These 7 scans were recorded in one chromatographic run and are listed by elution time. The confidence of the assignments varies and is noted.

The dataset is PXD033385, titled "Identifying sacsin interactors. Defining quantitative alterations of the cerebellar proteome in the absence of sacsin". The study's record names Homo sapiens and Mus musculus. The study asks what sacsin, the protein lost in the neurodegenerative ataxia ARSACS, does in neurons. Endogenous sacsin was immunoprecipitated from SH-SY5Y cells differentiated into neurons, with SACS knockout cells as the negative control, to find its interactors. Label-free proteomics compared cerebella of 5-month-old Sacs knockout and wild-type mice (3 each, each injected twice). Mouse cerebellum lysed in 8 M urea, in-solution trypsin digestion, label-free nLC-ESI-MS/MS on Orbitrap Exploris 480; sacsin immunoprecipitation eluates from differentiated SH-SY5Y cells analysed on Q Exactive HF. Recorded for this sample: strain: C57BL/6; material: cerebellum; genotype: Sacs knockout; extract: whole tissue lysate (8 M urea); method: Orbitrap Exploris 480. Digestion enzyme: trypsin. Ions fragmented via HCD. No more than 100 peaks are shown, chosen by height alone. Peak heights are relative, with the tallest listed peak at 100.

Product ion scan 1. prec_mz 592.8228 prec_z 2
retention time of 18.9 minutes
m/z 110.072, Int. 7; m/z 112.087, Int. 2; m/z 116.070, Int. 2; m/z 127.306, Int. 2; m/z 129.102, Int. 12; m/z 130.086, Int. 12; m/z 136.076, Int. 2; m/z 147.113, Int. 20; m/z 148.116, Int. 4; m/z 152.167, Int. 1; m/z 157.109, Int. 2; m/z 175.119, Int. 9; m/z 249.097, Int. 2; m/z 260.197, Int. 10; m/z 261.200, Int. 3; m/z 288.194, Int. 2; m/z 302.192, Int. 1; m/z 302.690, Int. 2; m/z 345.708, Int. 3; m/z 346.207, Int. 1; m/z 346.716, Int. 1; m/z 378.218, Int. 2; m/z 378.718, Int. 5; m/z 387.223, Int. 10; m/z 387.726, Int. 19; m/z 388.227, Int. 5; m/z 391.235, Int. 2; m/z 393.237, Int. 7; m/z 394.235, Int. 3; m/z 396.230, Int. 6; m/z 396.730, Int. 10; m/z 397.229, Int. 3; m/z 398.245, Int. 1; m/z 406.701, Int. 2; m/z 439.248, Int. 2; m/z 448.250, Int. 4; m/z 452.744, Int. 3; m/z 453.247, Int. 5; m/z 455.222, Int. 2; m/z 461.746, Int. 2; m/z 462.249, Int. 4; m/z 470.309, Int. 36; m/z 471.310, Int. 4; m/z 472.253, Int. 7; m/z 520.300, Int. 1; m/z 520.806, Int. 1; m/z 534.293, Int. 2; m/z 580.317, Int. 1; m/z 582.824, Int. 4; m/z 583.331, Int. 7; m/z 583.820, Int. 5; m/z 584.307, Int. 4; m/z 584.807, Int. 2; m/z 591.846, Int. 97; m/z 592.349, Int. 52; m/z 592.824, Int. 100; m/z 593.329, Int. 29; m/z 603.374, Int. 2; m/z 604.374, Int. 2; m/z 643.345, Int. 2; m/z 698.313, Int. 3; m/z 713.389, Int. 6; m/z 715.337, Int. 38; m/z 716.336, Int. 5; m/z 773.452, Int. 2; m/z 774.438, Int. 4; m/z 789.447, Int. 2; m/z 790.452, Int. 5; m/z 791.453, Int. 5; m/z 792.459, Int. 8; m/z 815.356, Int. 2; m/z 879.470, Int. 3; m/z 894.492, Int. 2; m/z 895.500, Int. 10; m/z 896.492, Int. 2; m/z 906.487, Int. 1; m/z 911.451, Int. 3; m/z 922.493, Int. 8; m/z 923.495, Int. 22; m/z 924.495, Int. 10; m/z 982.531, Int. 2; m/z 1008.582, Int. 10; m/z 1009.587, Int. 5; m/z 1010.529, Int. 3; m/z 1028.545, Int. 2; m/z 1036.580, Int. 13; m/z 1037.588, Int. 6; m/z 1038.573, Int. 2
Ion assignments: Imm-R-17 (112.09) | y(1)-18 (157.11) | y(1) (175.12) | b(7)^2+ (406.70) | b(4)-17 (455.22) | y(8)-18^2+ (462.25) | y(4) (470.31) | y(4) isotope (471.31) | b(4) (472.25) | parent-18^2+ (583.82) | parent-17^2+ (584.31) | parent-17^2+ isotope (584.81) | parent^2+ (592.82) | parent^2+ isotope (593.33) | b(6)-17 (698.31) | y(6) (713.39) | b(6) (715.34) | b(6) isotope (716.34) | b(8) (911.45) | y(8)-18 (923.50) | y(8)-18 isotope (924.50) | a(9) (982.53) | b(9) (1010.53) | y(9) (1028.55)
Proposed peptide: RSLDQDPVVR (prob. 0.99)
Monoisotopic mass: 1183.6309 Da; Explained intensity: 41%; Bond coverage: 6 of 9; Protein's organism: Mus musculus
Likely also present: RVHPISTMIK (2+), giving y(1) (147.11) | y(2) (260.20) | y(3) (391.24) | b(3) (393.24) | b(5) (603.37) | b(7) (791.45) | b(8) (922.49)

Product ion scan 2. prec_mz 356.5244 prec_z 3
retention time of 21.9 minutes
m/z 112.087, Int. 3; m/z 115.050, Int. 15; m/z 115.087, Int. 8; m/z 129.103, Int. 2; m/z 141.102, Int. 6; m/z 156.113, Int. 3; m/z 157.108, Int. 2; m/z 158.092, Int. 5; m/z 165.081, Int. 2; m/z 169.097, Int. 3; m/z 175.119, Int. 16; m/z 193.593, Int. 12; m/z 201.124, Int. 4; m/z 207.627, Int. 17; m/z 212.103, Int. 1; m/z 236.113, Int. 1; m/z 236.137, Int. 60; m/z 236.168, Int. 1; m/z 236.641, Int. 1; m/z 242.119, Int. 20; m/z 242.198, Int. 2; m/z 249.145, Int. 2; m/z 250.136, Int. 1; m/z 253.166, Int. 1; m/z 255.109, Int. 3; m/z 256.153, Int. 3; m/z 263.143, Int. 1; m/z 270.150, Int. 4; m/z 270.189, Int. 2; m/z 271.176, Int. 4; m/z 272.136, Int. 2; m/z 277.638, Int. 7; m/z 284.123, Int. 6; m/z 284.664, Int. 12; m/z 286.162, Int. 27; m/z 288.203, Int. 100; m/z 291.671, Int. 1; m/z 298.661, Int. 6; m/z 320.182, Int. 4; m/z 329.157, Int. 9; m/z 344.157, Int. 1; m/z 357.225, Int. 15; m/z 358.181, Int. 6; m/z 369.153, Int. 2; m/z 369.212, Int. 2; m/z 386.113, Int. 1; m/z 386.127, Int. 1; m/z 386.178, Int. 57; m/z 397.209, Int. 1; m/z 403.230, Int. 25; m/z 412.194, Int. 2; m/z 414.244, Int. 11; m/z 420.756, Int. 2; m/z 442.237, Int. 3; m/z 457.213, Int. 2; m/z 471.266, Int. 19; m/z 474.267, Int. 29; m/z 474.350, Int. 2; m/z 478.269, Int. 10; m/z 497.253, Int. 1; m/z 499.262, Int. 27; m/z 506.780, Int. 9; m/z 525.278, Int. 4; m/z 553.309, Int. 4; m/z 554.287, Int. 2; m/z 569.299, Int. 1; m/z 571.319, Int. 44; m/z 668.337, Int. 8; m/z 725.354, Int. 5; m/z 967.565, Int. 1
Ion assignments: Imm-R-17 (112.09) | y(1)-18 (157.11) | b(3)^2+ (158.09) | y(1) (175.12) | b(5)^2+ (250.14) | a(5) (471.27) | b(5) (499.26) | y(5) (569.30) | b(7) (725.35)
Proposed peptide: RSASPEPAPR (prob. 0.40)

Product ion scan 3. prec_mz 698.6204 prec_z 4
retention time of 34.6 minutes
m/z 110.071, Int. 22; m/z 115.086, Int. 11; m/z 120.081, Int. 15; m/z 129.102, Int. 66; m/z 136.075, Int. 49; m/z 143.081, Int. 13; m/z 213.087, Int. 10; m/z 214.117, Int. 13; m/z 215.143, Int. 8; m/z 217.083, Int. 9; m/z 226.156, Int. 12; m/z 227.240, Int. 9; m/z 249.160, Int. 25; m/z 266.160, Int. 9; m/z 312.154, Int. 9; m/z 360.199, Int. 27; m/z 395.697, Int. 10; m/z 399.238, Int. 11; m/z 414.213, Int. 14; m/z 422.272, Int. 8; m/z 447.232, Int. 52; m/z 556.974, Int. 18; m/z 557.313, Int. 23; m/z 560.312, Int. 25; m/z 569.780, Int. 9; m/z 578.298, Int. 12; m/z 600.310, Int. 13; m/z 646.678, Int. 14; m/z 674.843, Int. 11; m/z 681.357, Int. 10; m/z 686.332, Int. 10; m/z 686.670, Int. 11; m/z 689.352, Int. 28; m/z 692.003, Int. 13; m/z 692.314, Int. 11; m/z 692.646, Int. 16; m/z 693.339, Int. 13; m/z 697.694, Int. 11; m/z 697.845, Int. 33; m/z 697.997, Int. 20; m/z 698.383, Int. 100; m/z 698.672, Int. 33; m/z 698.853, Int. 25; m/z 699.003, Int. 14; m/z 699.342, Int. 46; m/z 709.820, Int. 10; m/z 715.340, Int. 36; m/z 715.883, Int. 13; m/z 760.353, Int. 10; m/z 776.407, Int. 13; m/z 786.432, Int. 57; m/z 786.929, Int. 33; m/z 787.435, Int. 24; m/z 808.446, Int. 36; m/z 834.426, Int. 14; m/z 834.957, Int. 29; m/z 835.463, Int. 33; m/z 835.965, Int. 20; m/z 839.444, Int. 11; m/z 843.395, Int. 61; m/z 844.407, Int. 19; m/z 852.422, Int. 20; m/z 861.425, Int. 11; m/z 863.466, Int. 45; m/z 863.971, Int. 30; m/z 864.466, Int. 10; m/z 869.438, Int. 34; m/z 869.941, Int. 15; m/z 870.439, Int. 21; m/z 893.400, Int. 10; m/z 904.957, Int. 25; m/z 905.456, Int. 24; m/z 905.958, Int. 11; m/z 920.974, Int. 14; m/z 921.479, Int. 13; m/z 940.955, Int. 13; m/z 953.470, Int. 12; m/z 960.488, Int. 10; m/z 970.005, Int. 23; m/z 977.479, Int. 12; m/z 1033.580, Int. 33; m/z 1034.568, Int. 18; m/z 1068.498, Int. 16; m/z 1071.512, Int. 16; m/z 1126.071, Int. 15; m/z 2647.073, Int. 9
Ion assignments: Imm-H (110.07) | Imm-Y (136.08) | a(2) (249.16) | b(3) (414.21) | y(14)^3+ (556.97) | y(14)^3+ isotope (557.31) | y(17)^3+ (646.68) | y(11)^2+ (681.36) | b(13)^2+ (715.88) | y(13)^2+ (786.43) | y(13)^2+ isotope (786.93) | y(13)^2+ 2nd isotope (787.44) | y(14)^2+ (834.96) | y(14)^2+ isotope (835.46) | y(14)^2+ 2nd isotope (835.97) | y(15)^2+ (863.47) | y(15)^2+ isotope (863.97) | y(15)^2+ 2nd isotope (864.47) | y(16)^2+ (920.97) | y(16)^2+ isotope (921.48) | y(8) (1033.58)
Proposed peptide: YIHKPTNPDGPPLAEQPKPLYPYR (prob. 0.90)
Monoisotopic mass: 2790.4493 Da; Explained intensity: 29%; Bond coverage: 8 of 23; Protein's organism: Mus musculus

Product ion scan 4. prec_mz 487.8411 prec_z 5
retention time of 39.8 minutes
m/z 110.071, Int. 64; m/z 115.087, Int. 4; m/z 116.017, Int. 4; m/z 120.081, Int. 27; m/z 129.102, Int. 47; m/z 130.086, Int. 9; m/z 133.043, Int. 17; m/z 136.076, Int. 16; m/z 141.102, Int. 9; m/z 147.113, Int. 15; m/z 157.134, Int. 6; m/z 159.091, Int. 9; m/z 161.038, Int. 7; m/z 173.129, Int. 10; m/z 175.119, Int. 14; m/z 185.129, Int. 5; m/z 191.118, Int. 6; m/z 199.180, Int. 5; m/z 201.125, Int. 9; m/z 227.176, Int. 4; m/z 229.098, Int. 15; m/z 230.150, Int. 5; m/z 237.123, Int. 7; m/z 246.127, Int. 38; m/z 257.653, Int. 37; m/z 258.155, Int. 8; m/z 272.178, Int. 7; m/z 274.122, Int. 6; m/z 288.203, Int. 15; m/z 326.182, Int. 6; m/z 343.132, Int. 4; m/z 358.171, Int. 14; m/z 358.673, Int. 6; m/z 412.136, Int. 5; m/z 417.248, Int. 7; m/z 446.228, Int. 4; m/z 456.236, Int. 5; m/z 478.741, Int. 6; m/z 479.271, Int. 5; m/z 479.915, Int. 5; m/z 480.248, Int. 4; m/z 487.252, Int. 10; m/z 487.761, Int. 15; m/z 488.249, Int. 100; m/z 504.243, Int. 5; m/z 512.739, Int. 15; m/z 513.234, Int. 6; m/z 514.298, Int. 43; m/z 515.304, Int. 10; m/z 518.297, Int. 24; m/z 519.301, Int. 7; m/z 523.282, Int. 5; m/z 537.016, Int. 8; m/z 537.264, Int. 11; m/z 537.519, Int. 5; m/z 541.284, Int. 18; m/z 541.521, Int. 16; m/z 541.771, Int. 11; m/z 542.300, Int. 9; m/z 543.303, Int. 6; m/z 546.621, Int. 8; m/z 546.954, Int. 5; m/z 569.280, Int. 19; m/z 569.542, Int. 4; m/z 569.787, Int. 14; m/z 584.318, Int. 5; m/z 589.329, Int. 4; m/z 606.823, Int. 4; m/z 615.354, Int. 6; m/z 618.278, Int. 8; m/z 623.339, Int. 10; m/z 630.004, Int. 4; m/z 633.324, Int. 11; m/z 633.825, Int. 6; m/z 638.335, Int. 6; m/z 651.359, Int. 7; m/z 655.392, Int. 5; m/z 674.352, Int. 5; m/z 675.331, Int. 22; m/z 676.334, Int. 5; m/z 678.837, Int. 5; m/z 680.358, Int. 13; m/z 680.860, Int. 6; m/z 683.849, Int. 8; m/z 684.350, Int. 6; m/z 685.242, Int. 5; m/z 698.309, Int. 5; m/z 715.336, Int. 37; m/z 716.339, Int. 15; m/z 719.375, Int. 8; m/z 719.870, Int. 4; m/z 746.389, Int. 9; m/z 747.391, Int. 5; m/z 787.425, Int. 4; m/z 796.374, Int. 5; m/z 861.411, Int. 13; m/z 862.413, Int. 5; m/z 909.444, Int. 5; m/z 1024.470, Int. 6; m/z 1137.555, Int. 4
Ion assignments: Imm-H (110.07) | a(1) (133.04) | internal LA-28 (157.13) | internal LS-28 (173.13) | y(1) (175.12) | internal LA (185.13) | internal LS (201.13) | internal TK (230.15) | a(2) (246.13) | y(4)^2+ (257.65) | y(4)^2+ isotope (258.16) | b(2) (274.12) | y(2) (288.20) | y(5)^2+ (326.18) | b(5)^2+ (343.13) | internal C(cam)NH (412.14) | y(3) (417.25) | y(11)^3+ (456.24) | y(12)^3+ (479.92) | y(12)^3+ isotope (480.25) | y(8)^2+ (512.74) | y(4) (514.30) | y(4) isotope (515.30) | y(14)^3+ (546.62) | y(14)^3+ isotope (546.95) | y(9)^2+ (569.28) | y(9)^2+ isotope (569.79) | y(15)^3+ (584.32) | y(16)^3+ (630.00) | y(10)^2+ (633.32) | y(10)^2+ isotope (633.83) | y(5) (651.36) | y(11)-17^2+ (675.33) | y(11)^2+ (683.85) | y(11)^2+ isotope (684.35) | y(12)^2+ (719.38) | y(7) (909.44) | y(8) (1024.47) | y(9) (1137.56)
Proposed peptide: C(cam)IC(cam)NHLSLATKLDEEHPELR (prob. 0.99)
Monoisotopic mass: 2434.1733 Da; Explained intensity: 42%; Bond coverage: 15 of 19; Protein's organism: Mus musculus
Likely also present: KIEFPMPNEEAR (3+), giving y(4) (504.24) | b(4) (518.30) | b(5) (615.35) | y(6) (715.34) | b(6) (746.39)

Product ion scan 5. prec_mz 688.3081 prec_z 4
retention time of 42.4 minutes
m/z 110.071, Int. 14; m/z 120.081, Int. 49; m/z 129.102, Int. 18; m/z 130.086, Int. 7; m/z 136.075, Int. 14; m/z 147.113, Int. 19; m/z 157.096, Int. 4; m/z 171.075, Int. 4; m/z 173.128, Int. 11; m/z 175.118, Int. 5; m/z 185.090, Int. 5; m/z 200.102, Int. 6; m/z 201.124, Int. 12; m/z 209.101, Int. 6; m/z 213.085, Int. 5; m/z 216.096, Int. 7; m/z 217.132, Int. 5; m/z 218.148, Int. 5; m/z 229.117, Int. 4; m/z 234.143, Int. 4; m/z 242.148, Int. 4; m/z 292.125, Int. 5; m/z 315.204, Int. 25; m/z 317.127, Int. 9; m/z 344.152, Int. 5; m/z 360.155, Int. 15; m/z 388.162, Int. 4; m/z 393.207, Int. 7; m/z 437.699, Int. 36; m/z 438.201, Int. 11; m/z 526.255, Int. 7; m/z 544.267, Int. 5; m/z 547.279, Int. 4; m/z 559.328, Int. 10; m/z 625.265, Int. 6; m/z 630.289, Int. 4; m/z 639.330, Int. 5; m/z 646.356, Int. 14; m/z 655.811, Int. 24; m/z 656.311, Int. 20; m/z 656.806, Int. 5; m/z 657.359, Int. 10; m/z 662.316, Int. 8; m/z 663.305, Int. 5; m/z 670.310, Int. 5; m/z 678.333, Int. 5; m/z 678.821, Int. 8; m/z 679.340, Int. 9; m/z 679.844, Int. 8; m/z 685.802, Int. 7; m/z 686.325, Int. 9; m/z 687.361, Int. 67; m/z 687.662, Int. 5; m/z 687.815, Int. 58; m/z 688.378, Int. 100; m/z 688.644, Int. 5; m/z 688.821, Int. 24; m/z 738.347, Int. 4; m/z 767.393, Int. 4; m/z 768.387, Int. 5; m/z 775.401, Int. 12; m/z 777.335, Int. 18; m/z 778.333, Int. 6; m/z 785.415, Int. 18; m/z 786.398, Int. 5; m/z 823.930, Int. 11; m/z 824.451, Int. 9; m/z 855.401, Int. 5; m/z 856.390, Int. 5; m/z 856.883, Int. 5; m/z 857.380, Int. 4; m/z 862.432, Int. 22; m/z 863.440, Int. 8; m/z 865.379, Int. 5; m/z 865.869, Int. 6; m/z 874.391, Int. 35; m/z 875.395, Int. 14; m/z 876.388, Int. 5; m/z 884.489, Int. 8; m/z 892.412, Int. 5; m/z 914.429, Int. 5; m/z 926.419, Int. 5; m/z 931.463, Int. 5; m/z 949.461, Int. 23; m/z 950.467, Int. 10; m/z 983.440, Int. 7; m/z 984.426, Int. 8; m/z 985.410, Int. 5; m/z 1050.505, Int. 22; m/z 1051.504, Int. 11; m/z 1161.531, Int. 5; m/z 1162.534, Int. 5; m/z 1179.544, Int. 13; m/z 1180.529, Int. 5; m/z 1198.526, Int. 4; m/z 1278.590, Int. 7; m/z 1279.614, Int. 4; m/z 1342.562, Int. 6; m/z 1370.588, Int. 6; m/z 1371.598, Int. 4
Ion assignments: Imm-H (110.07) | Imm-F (120.08) | y(1)-18 (129.10) | y(1)-17 (130.09) | y(1) (147.11) | y(2)-17 (201.12) | internal AGS (216.10) | y(2) (218.15) | b(3) (317.13) | internal QAGS (344.15) | internal PFD (360.16) | b(4) (388.16) | y(8)^2+ (437.70) | y(8)^2+ isotope (438.20) | y(5) (547.28) | y(6) (662.32) | b(14)^2+ (685.80) | y(7) (777.34) | y(7) isotope (778.33) | y(8)-18 (856.39) | b(17)^2+ (865.38) | y(8) (874.39) | y(8) isotope (875.40) | b(14) (1370.59) | b(14) isotope (1371.60)
Proposed peptide: MGQAGSTISNSHAQPFDFPDDSQNAK (prob. 0.90)
Monoisotopic mass: 2749.2038 Da; Explained intensity: 28%; Bond coverage: 10 of 25; Protein's organism: Mus musculus
Likely also present: VTGGQTIQVETSSESPFPAK (3+), giving y(3) (315.20) | b(6) (544.27) | y(6) (646.36) | b(8) (785.42) | y(8) (862.43) | y(9) (949.46) | y(10) (1050.51) | y(11) (1179.54)

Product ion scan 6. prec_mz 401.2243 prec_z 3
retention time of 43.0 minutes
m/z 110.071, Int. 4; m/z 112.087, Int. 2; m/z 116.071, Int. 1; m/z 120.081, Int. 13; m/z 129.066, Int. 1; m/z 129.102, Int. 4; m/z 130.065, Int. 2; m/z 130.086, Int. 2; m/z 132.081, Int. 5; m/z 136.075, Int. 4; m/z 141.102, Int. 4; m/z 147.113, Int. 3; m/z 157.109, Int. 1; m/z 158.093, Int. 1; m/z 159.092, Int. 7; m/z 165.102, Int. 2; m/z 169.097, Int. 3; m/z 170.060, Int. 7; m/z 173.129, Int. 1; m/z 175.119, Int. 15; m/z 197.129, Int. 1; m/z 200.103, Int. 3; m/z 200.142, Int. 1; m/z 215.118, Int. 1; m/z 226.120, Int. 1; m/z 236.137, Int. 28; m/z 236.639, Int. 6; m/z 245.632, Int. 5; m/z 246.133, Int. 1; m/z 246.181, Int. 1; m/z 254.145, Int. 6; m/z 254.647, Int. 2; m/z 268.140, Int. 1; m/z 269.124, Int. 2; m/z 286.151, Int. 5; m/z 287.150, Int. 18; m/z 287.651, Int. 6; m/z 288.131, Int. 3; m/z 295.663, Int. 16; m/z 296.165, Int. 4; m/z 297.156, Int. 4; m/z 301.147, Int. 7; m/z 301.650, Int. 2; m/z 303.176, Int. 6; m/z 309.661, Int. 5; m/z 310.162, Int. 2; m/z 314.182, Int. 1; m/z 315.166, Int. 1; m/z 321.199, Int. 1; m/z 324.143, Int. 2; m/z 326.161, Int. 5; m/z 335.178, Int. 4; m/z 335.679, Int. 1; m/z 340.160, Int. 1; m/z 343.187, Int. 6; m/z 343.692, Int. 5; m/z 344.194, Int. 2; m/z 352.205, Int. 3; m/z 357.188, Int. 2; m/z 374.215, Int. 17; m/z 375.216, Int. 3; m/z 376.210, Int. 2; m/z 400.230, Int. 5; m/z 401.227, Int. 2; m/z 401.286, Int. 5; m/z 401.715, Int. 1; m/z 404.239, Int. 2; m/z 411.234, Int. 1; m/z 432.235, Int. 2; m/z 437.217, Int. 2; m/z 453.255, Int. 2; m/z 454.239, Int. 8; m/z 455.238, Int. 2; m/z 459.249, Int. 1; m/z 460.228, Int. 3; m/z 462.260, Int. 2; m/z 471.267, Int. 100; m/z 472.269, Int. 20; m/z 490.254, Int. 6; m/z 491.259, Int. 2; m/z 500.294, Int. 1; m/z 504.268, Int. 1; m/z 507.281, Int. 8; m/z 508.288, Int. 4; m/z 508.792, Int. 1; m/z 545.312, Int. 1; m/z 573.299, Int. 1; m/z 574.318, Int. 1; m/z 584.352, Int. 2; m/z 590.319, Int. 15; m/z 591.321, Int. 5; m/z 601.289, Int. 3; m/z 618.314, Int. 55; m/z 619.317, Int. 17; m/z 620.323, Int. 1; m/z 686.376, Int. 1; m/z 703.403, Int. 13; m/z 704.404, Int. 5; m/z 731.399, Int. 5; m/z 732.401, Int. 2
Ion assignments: Imm-R-17 (112.09) | Imm-F (120.08) | internal PA-28 (141.10) | y(1)-18 (157.11) | y(1)-17 (158.09) | Imm-W (159.09) | internal PA (169.10) | y(1) (175.12) | internal AQ (200.10) | y(4)^2+ (236.14) | y(4)^2+ isotope (236.64) | b(3)^2+ (245.63) | b(3)^2+ isotope (246.13) | y(2)-17 (286.15) | internal PAQ (297.16) | b(4)-17^2+ (301.15) | b(4)-17^2+ isotope (301.65) | y(2) (303.18) | b(4)^2+ (309.66) | b(4)^2+ isotope (310.16) | b(2)-17 (326.16) | b(2) (343.19) | b(2) isotope (344.19) | y(3)-17 (357.19) | y(3) (374.22) | y(3) isotope (375.22) | parent^3+ (401.23) | internal RFQ (432.24) | y(4)-18 (453.26) | y(4)-17 (454.24) | y(4)-17 isotope (455.24) | a(3) (462.26) | y(4) (471.27) | y(4) isotope (472.27) | b(3) (490.25) | b(3) isotope (491.26) | y(5) (584.35) | a(4) (590.32) | a(4) isotope (591.32) | b(4)-17 (601.29) | b(4) (618.31) | b(4) isotope (619.32) | b(4) 2nd isotope (620.32) | a(5) (703.40) | a(5) isotope (704.40) | b(5) (731.40) | b(5) isotope (732.40)
Proposed peptide: WRFQIPAQR (prob. 0.99)
Monoisotopic mass: 1200.6516 Da; Explained intensity: 72%; Bond coverage: 7 of 8

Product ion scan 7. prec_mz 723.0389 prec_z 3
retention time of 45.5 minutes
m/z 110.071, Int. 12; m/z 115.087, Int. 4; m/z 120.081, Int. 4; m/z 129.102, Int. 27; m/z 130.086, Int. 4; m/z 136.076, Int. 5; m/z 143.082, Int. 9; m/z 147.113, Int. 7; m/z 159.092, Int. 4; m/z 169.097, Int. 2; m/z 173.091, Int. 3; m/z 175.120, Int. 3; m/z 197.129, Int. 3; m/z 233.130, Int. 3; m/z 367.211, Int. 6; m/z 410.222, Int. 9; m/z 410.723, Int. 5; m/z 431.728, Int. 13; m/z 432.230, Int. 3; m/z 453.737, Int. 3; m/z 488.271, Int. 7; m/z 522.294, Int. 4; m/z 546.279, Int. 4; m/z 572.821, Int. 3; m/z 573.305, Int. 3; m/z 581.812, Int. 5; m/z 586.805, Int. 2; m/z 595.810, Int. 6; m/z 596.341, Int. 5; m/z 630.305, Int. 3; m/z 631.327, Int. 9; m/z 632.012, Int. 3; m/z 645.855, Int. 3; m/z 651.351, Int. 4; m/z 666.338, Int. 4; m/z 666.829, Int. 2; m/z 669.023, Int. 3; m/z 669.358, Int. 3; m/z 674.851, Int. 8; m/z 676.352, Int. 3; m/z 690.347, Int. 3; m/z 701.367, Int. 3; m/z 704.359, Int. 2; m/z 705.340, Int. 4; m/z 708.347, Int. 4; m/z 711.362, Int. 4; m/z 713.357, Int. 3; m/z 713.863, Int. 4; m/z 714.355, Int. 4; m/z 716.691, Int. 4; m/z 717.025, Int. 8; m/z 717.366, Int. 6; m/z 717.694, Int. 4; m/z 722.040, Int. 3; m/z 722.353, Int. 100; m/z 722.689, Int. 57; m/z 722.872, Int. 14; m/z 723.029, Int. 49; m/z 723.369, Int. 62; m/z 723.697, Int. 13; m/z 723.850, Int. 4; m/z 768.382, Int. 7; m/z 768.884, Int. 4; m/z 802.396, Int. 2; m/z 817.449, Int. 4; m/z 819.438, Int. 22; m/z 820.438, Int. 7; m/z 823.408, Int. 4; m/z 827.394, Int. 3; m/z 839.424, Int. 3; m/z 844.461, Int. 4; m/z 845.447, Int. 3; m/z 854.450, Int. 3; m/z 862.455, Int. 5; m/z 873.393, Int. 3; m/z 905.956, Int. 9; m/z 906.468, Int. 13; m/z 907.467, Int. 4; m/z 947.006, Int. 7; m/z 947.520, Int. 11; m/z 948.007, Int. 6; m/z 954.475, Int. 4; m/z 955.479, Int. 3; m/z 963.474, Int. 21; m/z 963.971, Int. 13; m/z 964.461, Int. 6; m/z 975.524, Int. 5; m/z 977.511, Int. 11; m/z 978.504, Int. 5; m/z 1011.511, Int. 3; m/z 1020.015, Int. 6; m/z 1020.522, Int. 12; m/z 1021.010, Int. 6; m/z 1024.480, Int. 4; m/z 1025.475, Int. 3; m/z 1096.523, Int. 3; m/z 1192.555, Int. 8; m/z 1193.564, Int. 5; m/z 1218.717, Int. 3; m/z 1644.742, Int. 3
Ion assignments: Imm-F (120.08) | y(1) (175.12) | y(7)^2+ (410.22) | y(7)^2+ isotope (410.72) | y(8)^2+ (453.74) | y(4) (522.29) | b(9)^2+ (546.28) | b(10)-18^2+ (586.81) | b(10)^2+ (595.81) | b(11)^2+ (631.33) | y(5) (651.35) | b(12)-17^2+ (666.34) | b(12)^2+ (674.85) | y(6)-18 (704.36) | y(13)-18^2+ (711.36) | b(13)-18^2+ (714.36) | parent-18^3+ (717.03) | parent-18^3+ isotope (717.37) | parent-18^3+ 2nd isotope (717.69) | y(7)-17 (802.40) | y(7) (819.44) | y(7) isotope (820.44) | b(15)^2+ (823.41) | y(15)^2+ (862.46) | y(16)^2+ (905.96) | y(8) (906.47) | y(8) isotope (907.47) | y(17)-18^2+ (954.48) | y(17)^2+ (963.47) | y(17)^2+ isotope (963.97) | y(9) (977.51) | y(18)-17^2+ (1011.51) | y(18)^2+ (1020.02) | y(18)^2+ isotope (1020.52)
Proposed peptide: KIDSQRDFTVASPAEFVTR (prob. 0.99)
Monoisotopic mass: 2166.1069 Da; Explained intensity: 28%; Bond coverage: 11 of 18